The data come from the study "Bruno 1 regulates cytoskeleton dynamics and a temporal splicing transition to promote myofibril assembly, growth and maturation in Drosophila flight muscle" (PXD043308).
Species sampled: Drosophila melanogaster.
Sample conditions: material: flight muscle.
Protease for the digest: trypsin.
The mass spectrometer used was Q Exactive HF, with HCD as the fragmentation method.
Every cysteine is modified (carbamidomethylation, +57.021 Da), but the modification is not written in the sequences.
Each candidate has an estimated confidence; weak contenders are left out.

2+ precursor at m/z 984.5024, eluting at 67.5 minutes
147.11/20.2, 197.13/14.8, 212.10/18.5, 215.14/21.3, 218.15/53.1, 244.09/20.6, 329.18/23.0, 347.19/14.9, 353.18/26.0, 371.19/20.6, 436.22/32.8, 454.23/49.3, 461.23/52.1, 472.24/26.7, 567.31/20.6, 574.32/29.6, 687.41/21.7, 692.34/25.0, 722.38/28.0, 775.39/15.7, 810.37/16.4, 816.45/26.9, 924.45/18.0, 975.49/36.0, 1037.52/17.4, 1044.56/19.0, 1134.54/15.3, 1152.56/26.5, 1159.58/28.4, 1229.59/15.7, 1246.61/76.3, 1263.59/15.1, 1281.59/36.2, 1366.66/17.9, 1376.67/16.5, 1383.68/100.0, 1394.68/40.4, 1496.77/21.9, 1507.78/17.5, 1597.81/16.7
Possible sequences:
1) ELQTLHSDLDELLNEAK (prob. 0.99)
Formula: C84H138N22O32; Precursor error: +2.8 ppm; Observed mass: 1966.990 Da; Termini: one end was not made by the enzyme
Marked peaks:
147.11/20.2 y1, 197.13/14.8 ?, 212.10/18.5 ?, 215.14/21.3 a2, 218.15/53.1 y2, 244.09/20.6 int(NE), 329.18/23.0 y3-H2O, 347.19/14.9 y3, 353.18/26.0 b3-H2O, 371.19/20.6 b3, 436.22/32.8 ?, 454.23/49.3 b4-H2O, 461.23/52.1 y4, 472.24/26.7 b4, 567.31/20.6 b5-H2O, 574.32/29.6 y5, 687.41/21.7 y6, 692.34/25.0 y12²⁺, 722.38/28.0 b6, 775.39/15.7 ?, 810.37/16.4 ?, 816.45/26.9 y7, 924.45/18.0 b8, 975.49/36.0 precursor-H2O²⁺, 1037.52/17.4 b9, 1044.56/19.0 y9, 1134.54/15.3 b10-H2O, 1152.56/26.5 b10, 1159.58/28.4 y10, 1229.59/15.7 y11-NH3, 1246.61/76.3 y11, 1263.59/15.1 b11-H2O, 1281.59/36.2 b11, 1366.66/17.9 y12-NH3, 1376.67/16.5 b12-H2O, 1383.68/100.0 y12, 1394.68/40.4 b12, 1496.77/21.9 y13, 1507.78/17.5 b13, 1597.81/16.7 y14